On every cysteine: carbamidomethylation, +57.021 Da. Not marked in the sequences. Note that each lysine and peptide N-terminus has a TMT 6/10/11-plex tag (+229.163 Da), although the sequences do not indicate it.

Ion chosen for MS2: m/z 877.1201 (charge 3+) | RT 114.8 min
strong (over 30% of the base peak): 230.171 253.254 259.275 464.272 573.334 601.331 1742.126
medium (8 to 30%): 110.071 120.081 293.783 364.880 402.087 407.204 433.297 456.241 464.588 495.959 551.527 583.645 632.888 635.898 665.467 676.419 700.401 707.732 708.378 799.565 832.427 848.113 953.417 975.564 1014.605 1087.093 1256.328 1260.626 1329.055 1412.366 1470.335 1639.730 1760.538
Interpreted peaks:
433.297 y2
676.419 y5
975.564 y8
464.272 b2
601.331 b3
700.401 b4
573.334 a3
110.071 immonium H
120.081 immonium F
230.171 whole tag
Top hit: YAHVFNM[+15.9949]DSGTSVGELSGVGK
Estimated confidence: 90%
Other possibilities: none
Theoretical neutral mass: 2628.3259 Da
Precursor error: +4.8 ppm
Explained intensity: 34%
Cleavages seen: 6 of 20
Taxon: Mytilus galloprovincialis
Observed mass: 2628.338 Da

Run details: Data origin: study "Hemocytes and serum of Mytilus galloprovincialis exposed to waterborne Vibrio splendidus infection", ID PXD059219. Derived from Mytilus galloprovincialis. The sample: run type: fraction series; material: hemocytes; tmt mix: 5 control and 5 Vibrio splendidus infected pools; fraction: high pH fraction 6. Peptides were generated by digestion with trypsin. Recorded on LTQ Orbitrap Elite.